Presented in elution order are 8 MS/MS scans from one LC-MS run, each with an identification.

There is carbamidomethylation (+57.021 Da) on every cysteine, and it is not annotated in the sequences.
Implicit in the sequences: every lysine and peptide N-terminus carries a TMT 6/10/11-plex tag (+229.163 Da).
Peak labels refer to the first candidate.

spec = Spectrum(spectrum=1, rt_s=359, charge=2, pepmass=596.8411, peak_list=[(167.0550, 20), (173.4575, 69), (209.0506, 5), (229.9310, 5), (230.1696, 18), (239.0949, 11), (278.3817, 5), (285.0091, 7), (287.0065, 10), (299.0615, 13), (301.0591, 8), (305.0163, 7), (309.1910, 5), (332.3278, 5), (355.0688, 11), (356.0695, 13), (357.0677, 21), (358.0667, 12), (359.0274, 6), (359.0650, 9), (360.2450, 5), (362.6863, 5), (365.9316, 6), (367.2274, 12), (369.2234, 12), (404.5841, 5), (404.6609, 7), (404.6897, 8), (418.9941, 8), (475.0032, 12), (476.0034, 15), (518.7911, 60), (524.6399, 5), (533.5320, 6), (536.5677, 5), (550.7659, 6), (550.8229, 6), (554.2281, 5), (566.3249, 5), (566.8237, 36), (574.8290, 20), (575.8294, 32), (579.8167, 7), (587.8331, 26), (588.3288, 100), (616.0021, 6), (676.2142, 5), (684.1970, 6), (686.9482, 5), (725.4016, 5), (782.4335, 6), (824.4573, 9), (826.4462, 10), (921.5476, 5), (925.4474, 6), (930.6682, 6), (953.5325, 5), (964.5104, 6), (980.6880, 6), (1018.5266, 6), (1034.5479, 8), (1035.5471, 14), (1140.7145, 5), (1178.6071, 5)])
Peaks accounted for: 230.1696 tag ion; 367.2274 b1; 369.2234 y3; 587.8331 precursor-18(2+); 588.3288 precursor-17(2+); 725.4016 y6; 824.4573 b5; 826.4462 y7
Candidate: HTEARPPR
How sure: 85%
Next best: another sequence or form (confidence 15%)
Elemental formula: C48[13C]4H86N17[15N]O14; Calculated monoisotopic mass: 1191.6675 Da; Intensity explained: 24%

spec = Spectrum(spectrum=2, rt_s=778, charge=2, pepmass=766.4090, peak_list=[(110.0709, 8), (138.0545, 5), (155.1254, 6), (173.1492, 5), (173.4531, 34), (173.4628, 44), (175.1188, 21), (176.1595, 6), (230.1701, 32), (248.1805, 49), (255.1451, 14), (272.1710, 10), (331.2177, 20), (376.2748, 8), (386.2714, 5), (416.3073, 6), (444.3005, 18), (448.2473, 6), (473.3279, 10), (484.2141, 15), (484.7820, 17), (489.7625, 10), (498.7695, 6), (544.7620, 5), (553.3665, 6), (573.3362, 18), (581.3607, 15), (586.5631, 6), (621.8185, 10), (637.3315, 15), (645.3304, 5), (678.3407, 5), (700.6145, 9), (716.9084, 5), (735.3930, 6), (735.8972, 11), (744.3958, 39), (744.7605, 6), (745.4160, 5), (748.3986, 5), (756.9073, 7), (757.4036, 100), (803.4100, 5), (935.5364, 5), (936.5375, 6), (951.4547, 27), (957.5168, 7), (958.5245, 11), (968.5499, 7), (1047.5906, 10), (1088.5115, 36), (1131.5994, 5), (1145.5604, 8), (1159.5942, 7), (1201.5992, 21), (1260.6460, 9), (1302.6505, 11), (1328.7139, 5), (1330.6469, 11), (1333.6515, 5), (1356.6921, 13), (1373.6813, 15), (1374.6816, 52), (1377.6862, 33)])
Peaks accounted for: 110.0709 immonium H; 175.1188 y1; 230.1701 tag ion; 255.1451 y2-17; 272.1710 y2; 331.2177 b1; 416.3073 a2; 444.3005 b2; 448.2473 b6(2+); 489.7625 b7-18(2+); 498.7695 b7(2+); 544.7620 y9(2+); 553.3665 a3; 581.3607 b3; 621.8185 b9-18(2+); 637.3315 y5; 757.4036 precursor-18(2+); 951.4547 y8; 1088.5115 y9; 1131.5994 a8; 1159.5942 b8; 1201.5992 y10; 1260.6460 b9
Candidate: TLHGQETYTPR
How sure: 99%
Next best: none found
Elemental formula: C64[13C]4H107N18[15N]O21; Calculated monoisotopic mass: 1530.7993 Da; Intensity explained: 43%

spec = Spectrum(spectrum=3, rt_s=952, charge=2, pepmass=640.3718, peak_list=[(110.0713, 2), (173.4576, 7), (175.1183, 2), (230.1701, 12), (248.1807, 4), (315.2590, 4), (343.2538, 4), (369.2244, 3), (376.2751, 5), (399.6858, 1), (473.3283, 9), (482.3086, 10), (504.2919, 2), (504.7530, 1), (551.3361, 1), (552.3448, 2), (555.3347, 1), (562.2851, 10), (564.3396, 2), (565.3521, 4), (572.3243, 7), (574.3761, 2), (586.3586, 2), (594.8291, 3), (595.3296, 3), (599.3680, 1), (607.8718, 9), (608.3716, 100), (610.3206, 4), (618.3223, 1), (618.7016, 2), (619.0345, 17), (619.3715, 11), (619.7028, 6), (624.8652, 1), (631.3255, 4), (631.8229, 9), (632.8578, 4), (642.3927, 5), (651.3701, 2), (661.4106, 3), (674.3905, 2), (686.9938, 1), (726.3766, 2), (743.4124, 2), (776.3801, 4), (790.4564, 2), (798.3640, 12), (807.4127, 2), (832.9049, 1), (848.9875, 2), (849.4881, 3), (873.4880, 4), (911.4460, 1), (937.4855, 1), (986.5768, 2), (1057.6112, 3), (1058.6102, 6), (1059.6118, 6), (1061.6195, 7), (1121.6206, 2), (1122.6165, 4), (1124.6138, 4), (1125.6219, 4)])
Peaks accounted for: 230.1701 tag ion; 315.2590 a1; 343.2538 b1; 376.2751 y1; 473.3283 y2; 555.3347 b3-64; 574.3761 y3; 608.3716 precursor-64(2+); 661.4106 y4; 743.4124 b5-64; 790.4564 y5; 807.4127 b5; 873.4880 y6-64; 937.4855 y6
Candidate: LM(+15.99)ESTPK
How sure: 90%
Next best: none found
Elemental formula: C50[13C]8H100N10[15N]2O17S; Calculated monoisotopic mass: 1278.7259 Da; Intensity explained: 42%

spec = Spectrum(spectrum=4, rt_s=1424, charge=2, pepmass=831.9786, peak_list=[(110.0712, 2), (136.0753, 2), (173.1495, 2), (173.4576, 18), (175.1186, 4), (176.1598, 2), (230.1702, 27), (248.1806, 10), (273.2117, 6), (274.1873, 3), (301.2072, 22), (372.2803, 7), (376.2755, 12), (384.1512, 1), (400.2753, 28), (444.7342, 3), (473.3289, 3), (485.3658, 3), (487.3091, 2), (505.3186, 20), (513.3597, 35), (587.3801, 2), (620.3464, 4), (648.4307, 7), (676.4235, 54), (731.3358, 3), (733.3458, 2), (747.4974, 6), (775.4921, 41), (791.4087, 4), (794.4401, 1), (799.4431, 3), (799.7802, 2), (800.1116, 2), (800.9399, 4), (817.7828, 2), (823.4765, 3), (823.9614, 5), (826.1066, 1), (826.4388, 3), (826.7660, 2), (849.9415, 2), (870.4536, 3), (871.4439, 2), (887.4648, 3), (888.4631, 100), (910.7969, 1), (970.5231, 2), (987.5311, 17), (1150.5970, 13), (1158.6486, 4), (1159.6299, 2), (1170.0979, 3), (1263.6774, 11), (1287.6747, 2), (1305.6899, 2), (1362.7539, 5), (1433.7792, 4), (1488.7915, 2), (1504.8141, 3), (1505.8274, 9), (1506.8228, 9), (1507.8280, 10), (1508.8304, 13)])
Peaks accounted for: 136.0753 immonium Y; 230.1702 tag ion; 273.2117 a1; 301.2072 b1; 372.2803 a2; 376.2755 y1; 384.1512 internal PGND; 400.2753 b2; 444.7342 y6(2+); 485.3658 a3; 487.3091 y2-18; 505.3186 y2; 513.3597 b3; 620.3464 y3; 648.4307 a4; 676.4235 b4; 747.4974 a5; 775.4921 b5; 791.4087 y5; 870.4536 y6-18; 871.4439 y6-17; 888.4631 y6; 987.5311 y7; 1150.5970 y8; 1263.6774 y9; 1287.6747 b10; 1362.7539 y10
Candidate: AVLYVPGNDEK
How sure: 99%
Next best: none found
Elemental formula: C70[13C]8H125N15[15N]2O22; Calculated monoisotopic mass: 1661.9394 Da; Intensity explained: 75%

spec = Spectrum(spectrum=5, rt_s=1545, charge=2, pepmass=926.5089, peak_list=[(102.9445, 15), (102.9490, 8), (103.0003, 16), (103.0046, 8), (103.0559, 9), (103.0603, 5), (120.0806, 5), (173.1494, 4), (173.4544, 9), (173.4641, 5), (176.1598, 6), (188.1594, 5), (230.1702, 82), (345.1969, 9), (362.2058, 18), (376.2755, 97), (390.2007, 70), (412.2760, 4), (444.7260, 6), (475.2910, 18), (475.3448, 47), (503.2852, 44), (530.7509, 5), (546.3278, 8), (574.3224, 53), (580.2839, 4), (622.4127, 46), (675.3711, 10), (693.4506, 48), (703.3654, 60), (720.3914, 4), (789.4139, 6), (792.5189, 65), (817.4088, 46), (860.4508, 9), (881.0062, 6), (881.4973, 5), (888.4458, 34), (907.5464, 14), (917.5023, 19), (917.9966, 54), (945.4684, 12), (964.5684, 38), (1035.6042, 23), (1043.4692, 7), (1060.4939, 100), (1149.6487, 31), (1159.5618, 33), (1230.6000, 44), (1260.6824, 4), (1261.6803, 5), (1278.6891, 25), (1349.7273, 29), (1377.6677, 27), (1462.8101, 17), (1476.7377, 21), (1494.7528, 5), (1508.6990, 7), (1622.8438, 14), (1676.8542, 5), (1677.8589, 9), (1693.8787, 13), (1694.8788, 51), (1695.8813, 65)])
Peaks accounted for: 120.0806 immonium F; 230.1702 tag ion; 362.2058 a1; 376.2755 y1; 390.2007 b1; 475.2910 a2; 475.3448 y2; 503.2852 b2; 546.3278 a3; 574.3224 b3; 622.4127 y3; 675.3711 y11(2+); 693.4506 y4; 703.3654 b4; 789.4139 a5; 792.5189 y5; 817.4088 b5; 860.4508 a6; 888.4458 b6; 907.5464 y6; 917.5023 precursor-18(2+); 917.9966 precursor-17(2+); 945.4684 b7; 964.5684 y7; 1035.6042 y8; 1043.4692 b8-17; 1060.4939 b8; 1149.6487 y9; 1159.5618 b9; 1230.6000 b10; 1260.6824 y10-18; 1261.6803 y10-18 isotope; 1278.6891 y10; 1349.7273 y11; 1377.6677 b11; 1462.8101 y12; 1476.7377 b12
Candidate: CLAENAGDVAFVK
How sure: 99%
Next best: none found
Elemental formula: C76[13C]8H136N18[15N]2O24S; Calculated monoisotopic mass: 1850.9966 Da; Intensity explained: 81%

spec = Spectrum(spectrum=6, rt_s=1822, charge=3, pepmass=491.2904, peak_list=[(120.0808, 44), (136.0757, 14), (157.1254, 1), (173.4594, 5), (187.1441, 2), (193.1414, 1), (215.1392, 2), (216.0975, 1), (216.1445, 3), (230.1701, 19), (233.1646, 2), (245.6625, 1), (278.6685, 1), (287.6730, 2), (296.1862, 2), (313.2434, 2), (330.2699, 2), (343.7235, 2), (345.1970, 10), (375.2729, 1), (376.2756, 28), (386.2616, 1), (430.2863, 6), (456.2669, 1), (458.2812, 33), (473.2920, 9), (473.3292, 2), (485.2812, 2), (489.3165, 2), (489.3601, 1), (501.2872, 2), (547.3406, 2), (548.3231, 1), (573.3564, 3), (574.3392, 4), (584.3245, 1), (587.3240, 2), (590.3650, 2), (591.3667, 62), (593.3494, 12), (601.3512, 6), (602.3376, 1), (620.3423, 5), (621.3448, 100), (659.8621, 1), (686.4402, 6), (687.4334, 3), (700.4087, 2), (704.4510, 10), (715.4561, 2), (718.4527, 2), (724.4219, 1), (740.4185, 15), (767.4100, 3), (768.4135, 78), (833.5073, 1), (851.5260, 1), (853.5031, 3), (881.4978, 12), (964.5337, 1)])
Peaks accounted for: 120.0808 immonium F; 136.0757 immonium Y; 187.1441 internal LT-28; 215.1392 internal LT; 216.0975 internal TN; 230.1701 tag ion; 245.6625 y2(2+); 287.6730 y3-17(2+); 296.1862 y3(2+); 343.7235 y4-18(2+); 345.1970 b1; 376.2756 y1; 430.2863 a2; 458.2812 b2; 473.2920 y2-17; 573.3564 y3-18; 574.3392 y3-17; 591.3667 y3; 593.3494 a3; 621.3448 b3; 686.4402 y4-18; 704.4510 y4; 740.4185 a4; 768.4135 b4; 833.5073 y5-18; 851.5260 y5; 853.5031 a5; 881.4978 b5; 964.5337 b6-18
Candidate: DLYFLTNK
How sure: 99%
Next best: none found
Elemental formula: C64[13C]8H112N12[15N]2O18; Calculated monoisotopic mass: 1470.8488 Da; Intensity explained: 88%

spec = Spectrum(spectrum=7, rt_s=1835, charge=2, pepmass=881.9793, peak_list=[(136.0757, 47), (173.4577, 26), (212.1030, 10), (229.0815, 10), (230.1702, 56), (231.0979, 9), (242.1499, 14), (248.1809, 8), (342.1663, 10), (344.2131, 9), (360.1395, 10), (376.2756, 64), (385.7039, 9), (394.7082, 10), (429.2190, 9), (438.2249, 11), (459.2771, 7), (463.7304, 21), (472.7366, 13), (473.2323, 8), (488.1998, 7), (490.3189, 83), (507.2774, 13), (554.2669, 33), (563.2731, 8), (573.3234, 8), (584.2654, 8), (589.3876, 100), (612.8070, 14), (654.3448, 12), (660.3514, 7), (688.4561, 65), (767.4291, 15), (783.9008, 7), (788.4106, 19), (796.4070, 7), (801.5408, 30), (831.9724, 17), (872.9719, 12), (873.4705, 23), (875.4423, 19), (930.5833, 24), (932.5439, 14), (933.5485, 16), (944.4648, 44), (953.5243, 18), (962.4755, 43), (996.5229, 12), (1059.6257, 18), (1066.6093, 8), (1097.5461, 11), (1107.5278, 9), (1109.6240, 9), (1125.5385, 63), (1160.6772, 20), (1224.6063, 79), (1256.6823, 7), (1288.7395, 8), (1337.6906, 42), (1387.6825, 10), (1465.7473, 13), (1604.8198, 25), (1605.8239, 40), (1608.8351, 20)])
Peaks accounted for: 136.0757 immonium Y; 230.1702 tag ion; 344.2131 b1; 376.2756 y1; 507.2774 b2; 654.3448 b3; 767.4291 b4; 796.4070 y5; 872.9719 precursor-18(2+); 873.4705 precursor-17(2+); 996.5229 y7; 1256.6823 y9; 1387.6825 b10
Candidate: NYFLLSSSMDK
How sure: 99%
Next best: none found
Elemental formula: C74[13C]8H129N15[15N]2O23S; Calculated monoisotopic mass: 1761.9377 Da; Intensity explained: 20%

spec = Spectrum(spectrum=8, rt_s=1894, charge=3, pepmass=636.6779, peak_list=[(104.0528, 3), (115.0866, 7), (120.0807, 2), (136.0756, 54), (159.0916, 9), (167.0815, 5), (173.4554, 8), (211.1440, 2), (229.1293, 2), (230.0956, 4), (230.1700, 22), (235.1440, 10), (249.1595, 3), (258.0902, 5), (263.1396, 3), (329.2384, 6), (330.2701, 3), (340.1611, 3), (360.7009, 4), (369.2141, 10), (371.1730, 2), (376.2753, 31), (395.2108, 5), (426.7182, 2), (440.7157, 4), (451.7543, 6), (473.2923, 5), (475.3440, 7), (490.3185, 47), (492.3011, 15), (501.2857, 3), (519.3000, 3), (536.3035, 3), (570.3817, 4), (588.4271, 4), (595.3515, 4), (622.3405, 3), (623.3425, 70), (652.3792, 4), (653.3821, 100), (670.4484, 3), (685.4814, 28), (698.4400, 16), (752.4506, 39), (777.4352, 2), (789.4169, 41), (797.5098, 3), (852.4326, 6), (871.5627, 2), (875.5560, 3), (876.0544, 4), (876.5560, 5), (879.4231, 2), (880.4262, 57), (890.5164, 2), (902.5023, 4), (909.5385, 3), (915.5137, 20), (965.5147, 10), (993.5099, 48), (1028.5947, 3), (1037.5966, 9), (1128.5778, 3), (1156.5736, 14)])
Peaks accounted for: 104.0528 immonium M; 136.0756 immonium Y; 230.0956 internal PC-28; 230.1700 tag ion; 235.1440 internal YV-28; 258.0902 internal PC; 263.1396 internal YV; 329.2384 b1; 371.1730 internal PCL; 376.2753 y1; 473.2923 y2-17; 490.3185 y2; 492.3011 b2; 595.3515 a3; 623.3425 b3; 653.3821 y3; 752.4506 y4; 852.4326 a5; 880.4262 b5; 915.5137 y5; 965.5147 a6; 993.5099 b6; 1028.5947 y6; 1128.5778 a7; 1156.5736 b7
Candidate: VYMPCLYVYNK
How sure: 99%
Next best: none found
Elemental formula: C84[13C]8H140N16[15N]2O21S2; Calculated monoisotopic mass: 1907.0091 Da; Intensity explained: 71%
Probable second peptide in the scan: LLNQPNQWPLVK (3+, m/z 636.72): 475.3440 y2; 570.3817 b3; 588.4271 y3; 685.4814 y4; 698.4400 b4; 871.5627 y5; 909.5385 b6; 1037.5966 b7

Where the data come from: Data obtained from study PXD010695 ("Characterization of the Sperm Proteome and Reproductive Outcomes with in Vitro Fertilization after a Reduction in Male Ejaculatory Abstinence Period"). Sample species: Homo sapiens. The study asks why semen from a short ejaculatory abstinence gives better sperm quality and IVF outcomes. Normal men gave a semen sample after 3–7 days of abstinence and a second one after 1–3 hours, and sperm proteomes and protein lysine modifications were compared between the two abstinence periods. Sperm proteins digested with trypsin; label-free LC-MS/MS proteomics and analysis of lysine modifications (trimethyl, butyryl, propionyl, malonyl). Sample details: material: sperm from semen; clinical group: normal. The proteins were cleaved with trypsin. Instrument: Orbitrap Fusion (fragmentation by HCD).